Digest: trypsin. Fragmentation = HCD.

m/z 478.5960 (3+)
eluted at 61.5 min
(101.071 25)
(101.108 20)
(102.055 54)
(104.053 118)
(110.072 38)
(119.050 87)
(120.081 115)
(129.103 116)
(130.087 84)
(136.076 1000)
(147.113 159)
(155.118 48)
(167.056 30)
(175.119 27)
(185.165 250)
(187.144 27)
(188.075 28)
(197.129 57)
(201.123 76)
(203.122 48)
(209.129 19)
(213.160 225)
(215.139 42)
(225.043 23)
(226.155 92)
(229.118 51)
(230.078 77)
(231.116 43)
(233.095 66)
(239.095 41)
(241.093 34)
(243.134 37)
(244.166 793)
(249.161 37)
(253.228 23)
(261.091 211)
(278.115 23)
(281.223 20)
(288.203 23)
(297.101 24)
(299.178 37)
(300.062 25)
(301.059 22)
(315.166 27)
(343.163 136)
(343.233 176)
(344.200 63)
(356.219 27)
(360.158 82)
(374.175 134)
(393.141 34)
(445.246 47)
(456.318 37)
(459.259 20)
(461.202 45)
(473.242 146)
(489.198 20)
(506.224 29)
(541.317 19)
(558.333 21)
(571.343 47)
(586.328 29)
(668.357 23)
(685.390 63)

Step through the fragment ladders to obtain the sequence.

Neutral mass 1432.766 Da (precursor m/z 478.5960, 3+).

y series, C-terminal end first, starting from the mass of water plus a proton (19.018):
y1 147.113: +128.095 = K
y2 244.166: +97.053 = P
y3 343.233: +99.067 = V
y4 456.318: +113.085 = L/I
y5 571.343: +115.025 = D
y6 685.390: +114.047 = N
The whole peptide (MH+) lies 748.38 above the last y ion, matching unidentified residues

Reading the b ions from the N-terminus, with a proton (1.007) as the start:
b2 213.160: +212.153 = possibly L/I + V
b3 344.200: +131.040 = M
b4 473.242: +129.042 = E
b5 586.328: +113.086 = L/I

Between the cleavages of b 586.328 and y 685.390, by the precursor mass: 163.06 = Y

Result: {212.153}MELYNDLVPK, incomplete where a mass is shown. Mass does not tell L from I, so L stands for either.

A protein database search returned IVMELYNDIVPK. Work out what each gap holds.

- IV: calculated 212.152, observed 212.153
Peptide mass: 1432.764 Da (calculated).

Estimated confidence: 0.99
Ions assigned: {"101.108": "imm. K", "102.055": "imm. E", "104.053": "imm. M", "129.103": "y1-H2O+", "130.087": "y1-NH3+", "136.076": "imm. Y", "147.113": "y1+", "185.165": "a2+", "197.129": "VP internal", "201.123": "DI-CO internal", "203.122": "VM-CO internal", "213.160": "b2+", "215.139": "EL-CO internal", "226.155": "y2-H2O+", "229.118": "DI internal", "230.078": "ND internal", "231.116": "VM internal", "233.095": "ME-CO internal", "243.134": "EL internal", "244.166": "y2+", "261.091": "ME internal", "278.115": "YN internal", "343.163": "NDI internal", "343.233": "y3+", "344.200": "b3+", "360.158": "VME internal", "374.175": "MEL internal", "393.141": "YND internal", "445.246": "a4+", "456.318": "y4+", "473.242": "b4+", "506.224": "LYND internal", "558.333": "a5+", "571.343": "y5+", "586.328": "b5+", "668.357": "y6-NH3+", "685.390": "y6+"}